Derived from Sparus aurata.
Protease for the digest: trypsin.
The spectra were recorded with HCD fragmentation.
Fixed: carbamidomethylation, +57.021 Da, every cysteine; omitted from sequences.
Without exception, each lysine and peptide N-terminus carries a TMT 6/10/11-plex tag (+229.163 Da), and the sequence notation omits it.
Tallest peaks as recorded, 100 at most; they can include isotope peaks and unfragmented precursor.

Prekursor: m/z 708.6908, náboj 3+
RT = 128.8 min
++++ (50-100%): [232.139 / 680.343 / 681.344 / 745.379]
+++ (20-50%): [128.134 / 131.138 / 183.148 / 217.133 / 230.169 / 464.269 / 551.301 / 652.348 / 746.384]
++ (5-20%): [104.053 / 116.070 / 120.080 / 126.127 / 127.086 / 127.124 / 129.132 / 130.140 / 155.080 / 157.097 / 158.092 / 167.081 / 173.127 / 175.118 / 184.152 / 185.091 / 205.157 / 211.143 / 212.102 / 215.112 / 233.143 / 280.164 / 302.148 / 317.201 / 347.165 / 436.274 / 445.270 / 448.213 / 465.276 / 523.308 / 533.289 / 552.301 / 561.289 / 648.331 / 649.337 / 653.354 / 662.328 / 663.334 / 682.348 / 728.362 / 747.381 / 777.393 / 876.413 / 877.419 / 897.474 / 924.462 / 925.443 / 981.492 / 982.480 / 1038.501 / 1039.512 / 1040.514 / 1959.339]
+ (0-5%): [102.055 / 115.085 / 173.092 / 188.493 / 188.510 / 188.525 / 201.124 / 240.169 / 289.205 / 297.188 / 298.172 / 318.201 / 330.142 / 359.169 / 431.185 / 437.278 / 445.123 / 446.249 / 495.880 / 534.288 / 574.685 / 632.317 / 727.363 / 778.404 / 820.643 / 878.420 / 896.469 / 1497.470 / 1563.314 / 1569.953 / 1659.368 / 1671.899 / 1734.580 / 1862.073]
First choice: SFSEPFGGPLMPSITDGR, 99%
PTMs: only the fixed ones; Monoisotopic mass: 2123.0560 Da; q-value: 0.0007; Protein's organism: Sparus aurata; Residues whose order the peaks leave open: P9-L10, S13-I14
Fragment ions: y1 at 175.118, y2 at 232.139, y3 at 347.165, y4 at 448.213, y6 at 648.331, y7 at 745.379, y8 at 876.413, b1 at 317.201, b2 at 464.269, b3 at 551.301, b4 at 680.343, b5 at 777.393, b6 at 924.462, b7 at 981.492, b8 at 1038.501, y1-NH3 at 158.092, y2-NH3 at 215.112, y3-NH3 at 330.142, y4-NH3 at 431.185, y7-H2O at 727.363, y7-NH3 at 728.362, b3-H2O at 533.289, b4-H2O at 662.328, a1 at 289.205, a2 at 436.274, a3 at 523.308, a4 at 652.348, a6 at 896.469, internal-GP-CO at 127.086, internal-GP at 155.080, internal-PS-CO at 157.097, internal-PS-H2O at 167.081, internal-SI-CO at 173.127, internal-PL-CO at 183.148, internal-PS at 185.091, internal-SI at 201.124, internal-PL at 211.143, internal-GGP at 212.102, internal-PSI-H2O at 280.164, internal-PSI at 298.172, internal-PFG at 302.148, internal-PFGG at 359.169, Imm-E at 102.055, Imm-M at 104.053, Imm-F at 120.080, whole tag at 230.169, tag reporter at 126.127, tag reporter at 127.124, tag reporter at 128.134, tag reporter at 129.132, tag reporter at 130.140, tag reporter at 131.138, internal-PL-CO isotope at 184.152, y2 isotope at 233.143, b1 isotope at 318.201, a2 isotope at 437.278, b2 isotope at 465.276, b3-H2O isotope at 534.288, b3 isotope at 552.301, y6 isotope at 649.337, a4 isotope at 653.354, b4 isotope at 681.344, b4 2nd isotope at 682.348, y7 isotope at 746.384, y7 2nd isotope at 747.381, b5 isotope at 778.404, b7 isotope at 982.480, b8 isotope at 1039.512, b8 2nd isotope at 1040.514